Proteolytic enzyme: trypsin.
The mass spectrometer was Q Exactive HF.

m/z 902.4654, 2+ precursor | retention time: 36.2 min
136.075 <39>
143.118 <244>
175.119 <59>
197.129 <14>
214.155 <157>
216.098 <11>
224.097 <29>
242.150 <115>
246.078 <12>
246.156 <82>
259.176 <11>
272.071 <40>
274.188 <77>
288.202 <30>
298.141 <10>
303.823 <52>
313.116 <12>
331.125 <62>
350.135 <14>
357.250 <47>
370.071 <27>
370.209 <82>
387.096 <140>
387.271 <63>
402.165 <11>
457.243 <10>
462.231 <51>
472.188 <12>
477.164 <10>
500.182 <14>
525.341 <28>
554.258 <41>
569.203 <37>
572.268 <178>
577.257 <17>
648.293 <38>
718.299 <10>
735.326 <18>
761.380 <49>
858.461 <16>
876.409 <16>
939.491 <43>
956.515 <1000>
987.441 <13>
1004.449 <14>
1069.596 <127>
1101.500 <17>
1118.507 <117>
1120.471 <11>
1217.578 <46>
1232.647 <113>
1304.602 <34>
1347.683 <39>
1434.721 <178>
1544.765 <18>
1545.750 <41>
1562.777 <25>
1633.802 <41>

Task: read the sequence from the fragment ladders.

A precursor at m/z 902.4654 with charge 2+ means a neutral mass of 1802.916 Da.

Series: y; read from: C-terminus; start: water plus a proton (19.018):
y1 175.119: +156.101 = R
y2 288.202: +113.083 = L/I
y3 387.271: +99.069 = V
y(n) 956.515: +569.244 = residues not identified by this step
y(n) 1069.596: +113.081 = L/I
y(n) 1232.647: +163.051 = Y
y(n) 1347.683: +115.036 = D
y(n) 1434.721: +87.038 = S
y(n) 1562.777: +128.056 = Q
y(n) 1633.802: +71.025 = A
Remainder from the last y ion to MH+: 170.12 = L/I with the terminal +57.02

From the N-terminus, the b series, with one proton (1.007) as its origin:
b2 242.150: +241.143 = perhaps L/I + Q (order unknown)
b3 370.209: +128.059 = Q
b4 457.243: +87.034 = S
b5 572.268: +115.025 = D
b6 735.326: +163.058 = Y

Putting the steps together: (+57.02)-LAQSDYL<569.244>VLR. This is not a full sequence. Each L may be isoleucine.

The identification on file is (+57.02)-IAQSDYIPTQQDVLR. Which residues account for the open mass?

- PTQQD: calculated 569.245, observed 569.244
The peptide's calculated mass is 1802.916 Da.

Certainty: 85%
Peaks accounted for: 956.515 y8 | 143.118 a1 | 572.268 b5 | 1434.721 y12 | 214.155 a2 | 1069.596 y9 | 242.150 b2 | 1232.647 y10 | 370.209 b3 | 387.271 y3 | 331.125 internal QSD | 175.119 y1 | 939.491 y8-NH3 | 554.258 b5-H2O | 1633.802 y14 | 1545.750 y13-NH3 | 136.075 imm Y | 1347.683 y11 | 288.202 y2 | 1562.777 y13 | 1544.765 y13-H2O | 735.326 b6 | 313.116 internal QSD-H2O | 216.098 internal QS | 457.243 b4 | 718.299 b6-NH3